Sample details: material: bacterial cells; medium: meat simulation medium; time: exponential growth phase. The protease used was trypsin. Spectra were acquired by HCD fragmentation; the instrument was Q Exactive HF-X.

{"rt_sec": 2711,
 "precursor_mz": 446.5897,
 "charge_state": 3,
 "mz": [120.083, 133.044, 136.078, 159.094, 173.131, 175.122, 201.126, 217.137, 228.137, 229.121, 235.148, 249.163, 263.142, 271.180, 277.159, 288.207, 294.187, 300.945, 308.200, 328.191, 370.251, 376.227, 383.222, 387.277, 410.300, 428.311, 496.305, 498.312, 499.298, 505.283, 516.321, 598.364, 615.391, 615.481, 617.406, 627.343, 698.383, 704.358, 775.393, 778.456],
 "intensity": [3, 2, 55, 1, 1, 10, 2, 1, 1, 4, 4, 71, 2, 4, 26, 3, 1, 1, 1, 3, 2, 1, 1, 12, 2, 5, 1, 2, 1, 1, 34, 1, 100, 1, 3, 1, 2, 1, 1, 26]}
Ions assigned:
175.122,y1+
383.222,y3+
496.305,y4+
627.343,y5+
698.383,y6+
505.283,y9++
228.137,b2+
Peptide call: VQTPTLAMIAHR (90%)
PTMs: none; Elemental formula: C58H100N18O16S; Calculated mass: 1336.7285 Da; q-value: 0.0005; Protein match: DNA topoisomerase 3 (topB, A0A2X0QJF9); Residues: 191-202; Observed mass: 1336.747 Da
Further peaks fit a co-eluting peptide: LYVEVIR/2 at m/z 446.28, with b2+ 277.159, y2+ 288.207, b3+ 376.227, y3+ 387.277, y4+ 516.321, y5+ 615.391, y6+ 778.456